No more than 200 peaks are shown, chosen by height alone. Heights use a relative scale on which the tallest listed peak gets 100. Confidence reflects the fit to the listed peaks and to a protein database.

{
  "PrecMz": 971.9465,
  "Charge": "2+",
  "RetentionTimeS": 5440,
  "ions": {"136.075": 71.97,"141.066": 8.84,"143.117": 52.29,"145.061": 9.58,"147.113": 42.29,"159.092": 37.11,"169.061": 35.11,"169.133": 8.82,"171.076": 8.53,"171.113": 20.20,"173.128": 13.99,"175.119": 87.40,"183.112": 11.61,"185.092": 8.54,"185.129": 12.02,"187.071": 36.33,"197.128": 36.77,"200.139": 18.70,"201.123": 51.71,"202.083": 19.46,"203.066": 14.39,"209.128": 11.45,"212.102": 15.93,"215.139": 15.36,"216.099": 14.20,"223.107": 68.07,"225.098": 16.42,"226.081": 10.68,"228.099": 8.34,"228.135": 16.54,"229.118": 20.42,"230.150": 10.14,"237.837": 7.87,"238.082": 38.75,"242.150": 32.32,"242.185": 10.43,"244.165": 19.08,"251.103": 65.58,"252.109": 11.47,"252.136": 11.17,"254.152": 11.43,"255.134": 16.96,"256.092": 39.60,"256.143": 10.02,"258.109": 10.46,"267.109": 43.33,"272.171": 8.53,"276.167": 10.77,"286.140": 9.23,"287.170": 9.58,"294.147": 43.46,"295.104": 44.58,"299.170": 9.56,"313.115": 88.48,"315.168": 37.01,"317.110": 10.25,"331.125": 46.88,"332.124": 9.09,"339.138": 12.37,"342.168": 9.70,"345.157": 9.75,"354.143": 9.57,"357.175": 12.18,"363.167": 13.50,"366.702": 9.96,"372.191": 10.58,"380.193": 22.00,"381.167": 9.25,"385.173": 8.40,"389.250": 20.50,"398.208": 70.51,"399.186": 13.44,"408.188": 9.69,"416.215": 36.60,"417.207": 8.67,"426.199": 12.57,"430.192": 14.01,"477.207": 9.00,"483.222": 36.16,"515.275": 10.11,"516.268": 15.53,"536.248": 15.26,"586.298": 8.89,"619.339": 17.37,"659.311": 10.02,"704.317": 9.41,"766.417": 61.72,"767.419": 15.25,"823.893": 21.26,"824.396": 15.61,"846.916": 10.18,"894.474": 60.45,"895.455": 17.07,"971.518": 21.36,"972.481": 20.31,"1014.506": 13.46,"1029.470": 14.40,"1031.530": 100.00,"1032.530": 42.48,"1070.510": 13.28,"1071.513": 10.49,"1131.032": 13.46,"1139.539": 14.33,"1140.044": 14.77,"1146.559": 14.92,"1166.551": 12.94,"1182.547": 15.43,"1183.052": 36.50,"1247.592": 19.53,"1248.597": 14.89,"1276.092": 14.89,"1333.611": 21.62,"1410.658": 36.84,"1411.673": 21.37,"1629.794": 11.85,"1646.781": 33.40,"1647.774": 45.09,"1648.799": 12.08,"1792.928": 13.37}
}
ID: TNM(ox)LGYTDHQFTELTR (98%)
Modified residues: oxidation on M3 | Calculated mass: 1941.8891 Da | Mass error: -5.5 ppm | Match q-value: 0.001 | Protein: Citrate synthase, mitochondrial (CS, O75390) | Taxon: Homo sapiens | Precursor neutral mass: 1941.878 Da
Matched peaks: 175.12 -> y1, 276.17 -> y2, 389.25 -> y3, 619.34 -> y5, 766.42 -> y6, 894.47 -> y7, 1031.53 -> y8, 516.27 -> y8^2, 1146.56 -> y9, 1247.59 -> y10, 1410.66 -> y11, 216.10 -> b2, 1014.51 -> y8-NH3, 704.32 -> b12-H2O^2, 354.14 -> int. TDH, 136.08 -> Y immonium, 767.42 -> y6 M+1, 1032.53 -> y8 M+1, 1248.60 -> y10 M+1, 1411.67 -> y11 M+1

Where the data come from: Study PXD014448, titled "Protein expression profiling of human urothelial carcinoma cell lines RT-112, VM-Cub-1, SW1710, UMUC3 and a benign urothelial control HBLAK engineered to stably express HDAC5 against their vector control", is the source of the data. Taxonomy: Homo sapiens. The study examines how stable lentiviral overexpression of HDAC5 changes the proteome of four urothelial carcinoma cell lines (RT112, VM-Cub-1, SW1710, UM-UC-3), each compared with its vector-only control. A benign immortalized urothelial cell line (HBLAK) with vector only was included as a non-cancerous reference. Digested with trypsin. How were the spectra acquired? On Q Exactive, using HCD.